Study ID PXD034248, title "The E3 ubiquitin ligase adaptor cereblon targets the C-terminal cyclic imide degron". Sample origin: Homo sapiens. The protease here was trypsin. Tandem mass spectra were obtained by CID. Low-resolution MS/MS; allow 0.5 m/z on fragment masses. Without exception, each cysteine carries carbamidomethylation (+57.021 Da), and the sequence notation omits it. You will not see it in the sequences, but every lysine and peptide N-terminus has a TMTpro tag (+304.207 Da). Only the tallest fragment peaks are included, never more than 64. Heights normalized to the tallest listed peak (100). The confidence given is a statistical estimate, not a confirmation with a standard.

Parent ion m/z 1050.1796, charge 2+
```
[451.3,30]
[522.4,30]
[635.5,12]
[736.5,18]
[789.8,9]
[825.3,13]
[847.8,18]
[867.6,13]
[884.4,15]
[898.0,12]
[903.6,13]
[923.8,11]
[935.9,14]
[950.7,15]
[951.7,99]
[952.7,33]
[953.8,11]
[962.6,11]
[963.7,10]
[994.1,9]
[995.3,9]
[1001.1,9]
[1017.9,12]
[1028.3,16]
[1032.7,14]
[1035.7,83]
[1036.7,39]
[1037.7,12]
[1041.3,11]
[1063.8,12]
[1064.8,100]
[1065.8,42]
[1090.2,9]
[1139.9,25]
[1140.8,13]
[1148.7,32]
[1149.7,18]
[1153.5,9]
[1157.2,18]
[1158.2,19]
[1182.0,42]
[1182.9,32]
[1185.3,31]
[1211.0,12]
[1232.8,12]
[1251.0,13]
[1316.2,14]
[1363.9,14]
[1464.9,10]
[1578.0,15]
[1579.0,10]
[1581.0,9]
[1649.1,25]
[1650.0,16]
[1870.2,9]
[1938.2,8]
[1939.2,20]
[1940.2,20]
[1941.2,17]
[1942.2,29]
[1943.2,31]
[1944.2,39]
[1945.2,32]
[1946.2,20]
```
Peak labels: y1 +K 451.3, y2 +A 522.4, y3 +I 635.5, y4 +T 736.5, y5 +M 867.6, y7 +PA 1035.7, y8 +I 1148.7, y9 +K 1581.0, y10++ +L 847.8, b3 +TLK 951.7, b4 +I 1064.8, b6 +PA 1232.8, b7 +M 1363.9, b8 +T 1464.9, b9 +I 1578.0, b9++ 789.8, b10 +A 1649.1, b10++ 825.3, a3 923.8, parent-H2O++ 1041.3, b3 13C 952.7, y7 13C 1036.7, b4 13C 1065.8, y8 13C 1149.7, b9 13C 1579.0, b10 13C 1650.0
Likeliest peptide: TLKIPAMTIAK
How sure: confident, 99%
Next best: none
PTMs: only the fixed ones
Chemical formula: C78[13C]21H174N16[15N]6O23S
Share of listed intensity explained: 52%
From protein: 60 kDa heat shock protein, mitochondrial (HSPD1, P10809)
Protein positions: 471-481
Taxon: Homo sapiens
Precursor neutral mass: 2098.345 Da